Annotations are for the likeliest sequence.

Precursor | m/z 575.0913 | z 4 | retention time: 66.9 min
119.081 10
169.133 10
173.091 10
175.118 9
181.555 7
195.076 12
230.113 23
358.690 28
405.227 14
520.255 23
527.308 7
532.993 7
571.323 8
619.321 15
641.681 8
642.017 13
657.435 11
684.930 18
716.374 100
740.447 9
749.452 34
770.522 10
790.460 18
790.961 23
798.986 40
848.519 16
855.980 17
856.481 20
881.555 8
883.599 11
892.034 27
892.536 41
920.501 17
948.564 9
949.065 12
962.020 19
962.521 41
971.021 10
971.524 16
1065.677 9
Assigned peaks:
- 175.118: y1
- 657.435: y5
- 770.522: y6
- 883.599: y7
- 684.930: y11^2
- 749.452: y12^2
- 798.986: y13^2
- 532.993: y13^3
- 848.519: y14^2
- 892.034: y15^2
- 230.113: b2
- 740.447: y12-18^2
- 892.536: y15^2+i
Possible identities:
1. TQTAISVVEEDLKLLQLKLR - 99%
Elemental formula: C102H181N27O32
Precursor mass error: -0.2 ppm
Explained intensity: 35%
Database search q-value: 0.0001
Species: Homo sapiens
Neutral mass: 2296.336 Da

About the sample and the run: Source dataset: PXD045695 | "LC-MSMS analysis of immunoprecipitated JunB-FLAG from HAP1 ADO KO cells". The sample was prepared from Homo sapiens. The study asks whether N-terminal cysteine proteins are acetylated by NatA or oxidised by the oxygen-sensing enzyme ADO. Here, FLAG-tagged JunB was immunoprecipitated from ADO knockout HAP1 cells treated with control siRNA or siRNA against NAA10 or NAA20, with two biological replicates each. The JunB N-terminal acetylation status was then determined by LC-MS/MS. Experimental condition: strain: HAP1; material: cells; genotype: ADO knockout, transfected with JUNB-FLAG plasmid; health: chronic myelogenous leukemia derived cell line; treatment: non-targeting control siRNA; dose: 25 nM siRNA; medium: IMDM; extract: JUNB-FLAG immunoprecipitation (Flag-Trap), Arg-C digest. For these measurements the instrument was Orbitrap Eclipse and fragmentation was done by HCD.